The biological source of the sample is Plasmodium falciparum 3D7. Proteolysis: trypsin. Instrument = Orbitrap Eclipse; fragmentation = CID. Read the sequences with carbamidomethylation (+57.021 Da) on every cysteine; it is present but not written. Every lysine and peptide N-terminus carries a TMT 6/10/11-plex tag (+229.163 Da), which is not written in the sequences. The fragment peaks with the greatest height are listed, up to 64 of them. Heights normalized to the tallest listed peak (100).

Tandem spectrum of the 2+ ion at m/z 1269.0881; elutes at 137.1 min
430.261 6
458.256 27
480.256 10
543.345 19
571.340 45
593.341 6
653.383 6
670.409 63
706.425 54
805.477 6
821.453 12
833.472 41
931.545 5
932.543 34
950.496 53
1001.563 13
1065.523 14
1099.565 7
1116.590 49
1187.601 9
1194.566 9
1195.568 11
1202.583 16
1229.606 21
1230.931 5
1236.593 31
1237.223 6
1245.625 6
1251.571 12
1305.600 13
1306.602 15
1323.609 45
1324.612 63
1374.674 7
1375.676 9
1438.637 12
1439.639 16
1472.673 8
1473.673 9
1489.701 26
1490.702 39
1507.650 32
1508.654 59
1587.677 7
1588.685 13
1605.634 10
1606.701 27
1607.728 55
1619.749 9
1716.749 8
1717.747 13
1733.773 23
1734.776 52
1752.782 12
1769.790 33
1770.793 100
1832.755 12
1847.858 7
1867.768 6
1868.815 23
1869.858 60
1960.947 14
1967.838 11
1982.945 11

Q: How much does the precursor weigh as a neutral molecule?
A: Mass (neutral) 2536.162 Da, computed as (m/z − 1.00728) × 2.

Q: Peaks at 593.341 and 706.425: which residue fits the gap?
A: Gap: 113.084 | Match: leucine or isoleucine (L/I) | Residue mass: 113.084

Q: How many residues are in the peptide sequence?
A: Number of residues: 19.

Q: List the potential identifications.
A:
1) NNIVYVS(ph)DEEDEDLISAFR	0.99

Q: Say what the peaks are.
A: y11 isotope 1324.612, b4 670.409, y13-H3PO4 isotope 1508.654, y6 706.425, y8 950.496, b8-H3PO4 1116.590, b3 571.340, y11 1323.609, b5 833.472, b11-H3PO4 isotope 1490.702, b6 932.543, y15-H3PO4 1769.790, y13-H3PO4 1507.650, b2 458.256, b11-H3PO4 1489.701, b13-H3PO4 1733.773, a3 543.345, y12 isotope 1439.639, y11-H2O isotope 1306.602, y9 1065.523, y11-H2O 1305.600, b7-H3PO4 1001.563, b11 isotope 1588.685, y7 821.453, y12 1438.637, y10 isotope 1195.568, y13 1605.634, y4 480.256, y10 1194.566, b10-H3PO4 isotope 1375.676, b10-H3PO4 1374.674, b11 1587.677, b9-H3PO4 1245.625, y15 1867.768, a2 430.261, a5 805.477, b4-NH3 653.383, y5 593.341

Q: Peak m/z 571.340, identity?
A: The m/z 571.340 peak is b3, meaning the first 3 residues (NNI), charge 1+.

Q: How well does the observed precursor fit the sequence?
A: The theoretical m/z is 1269.0859, which gives an error of +1.7 ppm.

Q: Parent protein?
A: Phosphoinositide-binding protein, putative (PF3D7_0704400, Q8IC26), residues 992 to 1010.

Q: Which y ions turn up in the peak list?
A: y4, y5, y6, y7, y8, y9, y10, y11, y12, y13 and y15.